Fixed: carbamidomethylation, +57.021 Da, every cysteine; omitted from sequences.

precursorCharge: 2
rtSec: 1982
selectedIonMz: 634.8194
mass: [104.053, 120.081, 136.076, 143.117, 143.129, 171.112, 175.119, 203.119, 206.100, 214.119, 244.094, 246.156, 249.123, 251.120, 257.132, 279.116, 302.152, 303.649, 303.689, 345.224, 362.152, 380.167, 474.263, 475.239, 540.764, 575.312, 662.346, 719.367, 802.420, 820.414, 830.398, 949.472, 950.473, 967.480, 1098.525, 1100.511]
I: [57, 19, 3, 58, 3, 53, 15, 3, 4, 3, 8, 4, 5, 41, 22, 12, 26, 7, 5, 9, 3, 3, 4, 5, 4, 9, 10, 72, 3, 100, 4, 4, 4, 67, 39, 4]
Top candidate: AVMFTGSTEVAR [0.99]
Modified residues: none; Share of listed intensity explained: 89%; Bond coverage: 10 of 11; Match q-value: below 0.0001; Order not shown by the fragments: A1-V2
Ions assigned: y1 = 175.119; y2 = 246.156; y3 = 345.224; y4 = 474.263; y5 = 575.312; y6 = 662.346; y7 = 719.367; y8 = 820.414; y9 = 967.480; y10 = 1098.525; b2 = 171.112; b3 = 302.152; y9-H2O = 949.472; y9-H2O++ = 475.239; y10-H2O++ = 540.764; a2 = 143.117; int(FT) = 249.123; int(MF-CO) = 251.120; int(MF) = 279.116; immonium M = 104.053; immonium F = 120.081; y9-H2O isotope = 950.473

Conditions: Taxon: Burkholderia sp. H5.7(2011). Recorded for this sample: strain: SRS-46; genome: SAMN08567954; material: cells; treatment: untreated (no uranium); dose: 0 µM uranium; time: 1 day; medium: 4 M medium with 0.04% yeast extract. Proteins were proteolysed with trypsin. Measured on Q Exactive.